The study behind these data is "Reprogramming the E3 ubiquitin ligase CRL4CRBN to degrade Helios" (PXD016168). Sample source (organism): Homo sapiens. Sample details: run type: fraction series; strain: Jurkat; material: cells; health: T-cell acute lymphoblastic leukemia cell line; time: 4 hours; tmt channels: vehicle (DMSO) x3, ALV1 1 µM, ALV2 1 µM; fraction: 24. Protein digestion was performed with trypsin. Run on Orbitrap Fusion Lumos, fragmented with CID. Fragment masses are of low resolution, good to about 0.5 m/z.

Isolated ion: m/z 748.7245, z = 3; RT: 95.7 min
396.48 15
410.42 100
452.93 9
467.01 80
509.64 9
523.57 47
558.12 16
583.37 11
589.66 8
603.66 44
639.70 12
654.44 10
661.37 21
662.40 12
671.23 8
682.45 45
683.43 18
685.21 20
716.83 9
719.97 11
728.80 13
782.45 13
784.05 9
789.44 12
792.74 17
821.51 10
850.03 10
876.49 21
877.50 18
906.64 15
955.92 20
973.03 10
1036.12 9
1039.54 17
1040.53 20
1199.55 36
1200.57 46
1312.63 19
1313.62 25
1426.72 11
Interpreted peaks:
mz,ion
661.37,y6
789.44,y7
876.49,y8
1039.54,y9
1199.55,y10
1312.63,y11
583.37,b4
682.45,b5
410.42,b6++
467.01,b7++
523.57,b8++
603.66,b9++
685.21,b10++
728.80,b11++
792.74,b12++
955.92,b16++
654.44,a5
662.40,y6 iso1
683.43,b5 iso1
Putative peptide: [+229.1629]-APQGVHLIC[+57.0215]YSQGGLVC[+57.0215]R 0.99
Mods: a TMT 6/10/11-plex tag on the N-terminus, carbamidomethylation on C9 and carbamidomethylation on C17; Formula: C94[13C]4H159N28[15N]O27S2; Calculated monoisotopic mass: 2243.1506 Da; Mass error: +0.5 ppm; Matched intensity: 66%; Cleavages seen: 10 of 17; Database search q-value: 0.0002; Protein: Lysosomal thioesterase PPT2 (PPT2, Q9UMR5); Taxon: Homo sapiens; Residues whose order the peaks leave open: A1-G4, G13-V16, C17-R18